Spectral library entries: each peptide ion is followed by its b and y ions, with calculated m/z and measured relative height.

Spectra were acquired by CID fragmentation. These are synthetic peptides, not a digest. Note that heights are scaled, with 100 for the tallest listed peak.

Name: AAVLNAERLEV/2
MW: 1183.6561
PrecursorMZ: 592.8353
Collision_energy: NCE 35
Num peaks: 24
242.150 4 b3
247.129 3 y2
323.182 1 y5++
355.234 3 b4
358.701 1 y6++
360.213 2 y3
413.233 7 b8++
469.277 7 b5
469.775 7 b9++
472.264 3 y8++
516.314 7 y4
521.798 3 y9++
534.296 100 b10++
540.314 7 b6
557.317 6 y10++
645.357 5 y5
669.357 2 b7
716.394 2 y6
825.458 6 b8
830.437 8 y7
938.542 12 b9
943.521 4 y8
1042.589 1 y9
1067.584 6 b10

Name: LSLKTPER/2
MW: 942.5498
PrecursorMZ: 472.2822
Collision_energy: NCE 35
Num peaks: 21
175.119 12 y1
201.123 7 b2
221.655 1 b4++
251.635 2 y4++
272.179 2 b5++
304.162 1 y2
314.207 2 b3
315.682 8 y5++
320.705 1 b6++
372.224 35 y6++
385.226 1 b7++
401.214 41 y3
415.740 56 y7++
442.302 10 b4
502.262 100 y4
543.350 14 b5
630.357 50 y5
640.403 1 b6
743.441 18 y6
769.445 11 b7
830.473 3 y7

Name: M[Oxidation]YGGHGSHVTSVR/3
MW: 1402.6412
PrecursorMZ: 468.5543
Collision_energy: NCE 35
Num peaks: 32
175.119 1 y1
274.187 1 y2
281.171 1 y5++
281.608 1 b5++
310.118 1 b6++
311.106 7 b2
349.701 5 y6++
353.634 1 b7++
361.219 4 y3
368.127 3 b3
393.217 1 y7++
421.728 4 y8++
422.164 23 b8++
425.149 1 b4
462.267 35 y4
490.257 5 y9++
518.768 12 y10++
522.222 2 b10++
547.279 100 y11++
561.336 13 y5
562.208 6 b5
565.738 1 b11++
615.272 1 b12++
619.229 1 b6
628.810 23 y12++
698.394 1 y6
706.261 1 b7
785.426 1 y7
842.448 2 y8
843.320 4 b8
942.389 1 b9
1093.550 1 y11

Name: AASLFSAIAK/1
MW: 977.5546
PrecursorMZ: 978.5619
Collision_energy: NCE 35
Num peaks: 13
331.234 8 y3
343.198 4 b4
402.271 11 y4
489.303 37 y5
490.266 23 b5
577.298 10 b6
636.372 10 y6
648.335 25 b7
749.456 4 y7
761.419 31 b8
832.456 100 b9
836.488 23 y8
907.525 8 y9

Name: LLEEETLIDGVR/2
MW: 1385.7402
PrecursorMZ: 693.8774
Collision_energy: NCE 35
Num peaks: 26
227.175 15 b2
274.187 3 y2
331.209 45 y3
336.706 1 y6++
356.218 13 b3
387.229 3 y7++
446.236 84 y4
451.751 2 y8++
485.261 18 b4
516.272 2 y9++
559.320 100 y5
580.793 27 y10++
614.303 23 b5
637.335 20 y11++
672.404 57 y6
715.351 15 b6
773.452 56 y7
828.435 45 b7
902.494 36 y8
941.519 35 b8
1031.537 41 y9
1056.546 25 b9
1113.567 7 b10
1160.579 56 y10
1212.636 20 b11
1273.663 2 y11

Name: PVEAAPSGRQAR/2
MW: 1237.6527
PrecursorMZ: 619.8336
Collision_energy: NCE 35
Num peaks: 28
175.119 2 y1
197.128 8 b2
246.156 2 y2
326.171 20 b3
337.688 1 y6++
374.215 5 y3
386.215 13 y7++
397.208 19 b4
433.230 1 b9++
457.252 100 y9++
468.245 14 b5
497.259 2 b10++
521.773 16 y10++
530.316 1 y4
565.298 3 b6
571.307 11 y11++
587.337 9 y5
652.330 1 b7
674.369 1 y6
709.352 1 b8
771.422 26 y7
842.459 7 y8
865.453 8 b9
913.496 3 y9
993.511 3 b10
1042.539 4 y10
1064.548 20 b11
1141.607 1 y11

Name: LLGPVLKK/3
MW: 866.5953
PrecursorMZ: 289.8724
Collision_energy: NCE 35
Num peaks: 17
138.108 1 y2++
147.113 1 y1
194.650 1 y3++
227.175 13 b2
244.184 1 y4++
275.208 1 y2
284.197 1 b3
292.710 1 y5++
321.221 100 y6++
361.252 1 b7++
377.763 52 y7++
381.250 1 b4
388.292 1 y3
480.318 1 b5
487.360 1 y4
584.413 1 y5
641.434 1 y6

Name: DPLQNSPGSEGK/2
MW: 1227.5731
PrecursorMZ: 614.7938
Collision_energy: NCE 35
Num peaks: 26
204.134 7 y2
213.087 5 b2
287.645 1 y6++
326.171 28 b3
331.161 1 y7++
333.177 4 y3
388.183 1 y8++
420.209 4 y4
452.212 3 y9++
454.230 33 b4
477.230 4 y5
508.754 32 y10++
557.280 32 y11++
568.273 22 b5
574.283 61 y6
655.305 29 b6
661.315 44 y7
752.357 1 b7
775.358 100 y8
809.379 2 b8
896.411 4 b9
903.417 48 y9
1016.501 11 y10
1025.453 10 b10
1082.475 2 b11
1113.553 1 y11

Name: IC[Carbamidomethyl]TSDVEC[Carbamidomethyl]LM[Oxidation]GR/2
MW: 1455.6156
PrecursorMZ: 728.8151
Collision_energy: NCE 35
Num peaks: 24
232.140 7 y2
274.122 23 b2
375.170 9 b3
379.176 19 y3
391.170 1 y6++
462.202 8 b4
492.260 13 y4
498.218 4 y8++
577.229 15 b5
592.258 7 y10++
652.291 53 y5
672.273 33 y11++
676.297 25 b6
781.333 86 y6
805.340 15 b7
880.402 37 y7
965.370 7 b8
995.428 34 y8
1078.454 13 b9
1082.460 40 y9
1183.508 100 y10
1225.490 12 b10
1282.511 2 b11
1343.539 1 y11

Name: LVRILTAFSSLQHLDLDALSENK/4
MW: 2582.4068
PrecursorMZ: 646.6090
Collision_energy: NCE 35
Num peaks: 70
185.134 1 b3++
213.160 1 b2
239.119 1 y4++
241.676 1 b4++
261.156 2 y2
295.661 2 y5++
298.218 1 b5++
331.179 1 y6++
369.261 2 b3
384.261 4 b7++
390.198 5 y3
445.235 9 y8++
457.795 8 b8++
477.230 21 y4
482.345 7 b4
489.621 5 b13+++
499.263 4 y13+++
501.311 9 b9++
527.315 5 b14+++
528.274 9 y14+++
557.285 13 y15+++
559.290 5 y10++
565.658 12 b15+++
590.314 33 y5
595.429 9 b5
601.369 10 b11++
603.352 8 b16+++
606.307 12 y16+++
627.820 100 y11++
661.352 8 y6
663.669 2 y18+++
665.374 14 b18+++
665.398 14 b12++
691.849 10 y12++
696.477 6 b6
701.364 3 y19+++
703.069 11 b19+++
732.079 12 b20+++
733.928 7 b13++
739.058 4 y20+++
748.391 10 y13++
767.514 37 b7
776.378 7 y7
790.470 17 b14++
791.092 17 y21+++
791.907 21 y14++
813.108 2 b22+++
824.115 5 y22+++
835.423 26 y15++
847.983 27 b15++
889.463 4 y8
904.525 16 b16++
908.957 12 y16++
914.582 2 b8
944.476 2 y17++
962.039 15 b17++
995.000 1 y18++
997.557 22 b18++
1001.614 1 b9
1004.490 1 y9
1051.542 2 y19++
1054.099 1 b19++
1088.646 1 b10
1097.615 1 b20++
1117.573 1 y10
1186.134 1 y21++
1201.730 1 b11
1235.669 1 y22++
1329.789 1 b12
1582.807 1 y14